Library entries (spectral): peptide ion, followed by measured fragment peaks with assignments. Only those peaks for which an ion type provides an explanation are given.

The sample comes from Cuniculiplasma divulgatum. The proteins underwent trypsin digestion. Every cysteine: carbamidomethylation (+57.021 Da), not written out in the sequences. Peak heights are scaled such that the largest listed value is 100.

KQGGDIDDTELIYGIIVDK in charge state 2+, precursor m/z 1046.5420
807.463 (100) y7, 1172.550 (73) b11, 1059.466 (56) b10, 644.398 (45) y6, 920.547 (37) y8, 1835.936 (18) y17, 361.205 (10) y3, 930.421 (9) b9, 724.849 (9) b13^2, 474.290 (8) y4
1033.640 (8) y9, 262.136 (8) y2, 829.370 (7) b8, 521.223 (6) b10-18^2, 1618.780 (5) b15
Assignment confidence: secure